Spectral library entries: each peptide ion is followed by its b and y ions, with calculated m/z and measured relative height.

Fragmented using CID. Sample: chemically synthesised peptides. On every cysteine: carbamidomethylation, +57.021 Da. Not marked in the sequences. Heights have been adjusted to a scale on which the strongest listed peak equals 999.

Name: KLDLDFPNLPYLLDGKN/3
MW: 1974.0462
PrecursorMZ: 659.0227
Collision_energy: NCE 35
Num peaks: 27
261.156 20 y2
318.177 50 y3
415.226 20 b7 2+
433.204 130 y4
460.248 729 y8 2+
470.297 10 b4
472.248 100 b8 2+
516.790 50 y9 2+
528.790 430 b9 2+
546.288 160 y5
577.316 80 b10 2+
585.324 50 b5
622.338 100 y11 2+
695.872 30 y12 2+
715.390 290 b12 2+
732.393 160 b6
771.932 310 b13 2+
822.436 60 y7
829.445 190 b7
857.956 50 b15 2+
867.441 10 y15 2+
919.488 480 y8
922.004 999 b16 2+
923.983 30 y16 2+
943.488 240 b8
1032.572 10 y9
1056.572 360 b9

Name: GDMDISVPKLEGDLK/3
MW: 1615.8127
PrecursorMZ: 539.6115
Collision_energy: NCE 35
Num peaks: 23
173.056 50 b2
260.197 140 y2
304.096 20 b3
401.737 30 y7 2+
419.123 60 b4
432.245 20 y4
450.263 330 y8 2+
499.798 210 y9 2+
528.773 10 b10 2+
532.207 130 b5
543.314 50 y10 2+
561.288 20 y5
593.295 10 b11 2+
599.856 380 y11 2+
619.239 40 b6
621.805 10 b12 2+
657.369 420 y12 2+
674.372 50 y6
679.319 70 b13 2+
718.308 40 b7
722.889 999 y13 2+
802.467 10 y7
899.520 40 y8

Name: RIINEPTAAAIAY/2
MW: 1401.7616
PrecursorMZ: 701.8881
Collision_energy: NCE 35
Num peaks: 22
253.118 60 y2
270.192 10 b2
362.211 10 b6 2+
366.202 30 y3
437.239 20 y4
483.772 50 b9 2+
497.319 30 b4
508.277 20 y5
519.291 529 b10 2+
575.833 999 b11 2+
579.314 20 y6
611.351 839 b12 2+
626.362 100 b5
680.361 20 y7
777.414 60 y8
824.462 30 b7
895.500 60 b8
966.537 120 b9
1037.574 310 b10
1133.584 10 y11
1150.658 200 b11
1221.695 20 b12

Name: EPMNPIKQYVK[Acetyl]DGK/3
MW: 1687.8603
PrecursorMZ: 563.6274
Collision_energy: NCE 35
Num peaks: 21
204.134 50 y2
227.103 10 b2
294.671 110 y5 2+
319.161 130 y3
376.203 120 y6 2+
405.713 60 b7 2+
440.232 120 y7 2+
472.186 10 b4
489.267 999 y4
504.280 180 y8 2+
588.335 719 y5
600.808 90 b10 2+
609.348 480 y10 2+
666.370 130 y11 2+
682.323 10 b6
731.890 90 y12 2+
743.374 50 b12 2+
751.398 460 y6
771.885 30 b13 2+
780.416 30 y13 2+
879.457 80 y7

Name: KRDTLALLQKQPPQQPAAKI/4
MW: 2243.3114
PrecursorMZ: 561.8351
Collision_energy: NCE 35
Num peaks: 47
250.166 89 y5 2+
260.197 36 y2
307.685 36 b5 2+
331.234 36 y3
343.203 54 b6 2+
399.745 214 b7 2+
400.230 125 b3
402.271 36 y4
426.751 36 y8 2+
432.598 36 b11 3+
445.258 36 y12 3+
456.287 303 b8 2+
464.949 36 b12 3+
475.277 303 y9 2+
482.952 125 y13 3+
497.300 553 b13 3+
499.324 839 y5
501.278 54 b4
520.317 250 b9 2+
539.306 54 y10 2+
539.986 143 b14 3+
544.326 143 y15 3+
582.672 999 b15 3+
584.364 268 b10 2+
603.354 232 y11 2+
614.362 36 b5
615.023 54 b16 3+
627.382 89 y6
638.702 36 b17 3+
648.393 446 b11 2+
662.381 196 b18 3+
667.383 428 y12 2+
685.399 107 b6
696.920 36 b12 2+
705.080 143 b19 3+
706.079 54 y19 3+
723.925 392 y13 2+
745.446 18 b13 2+
780.467 125 y14 2+
798.483 143 b7
809.475 232 b14 2+
815.986 36 y15 2+
852.494 36 y8
873.505 268 b15 2+
911.567 36 b8
949.547 71 y9
993.068 54 b18 2+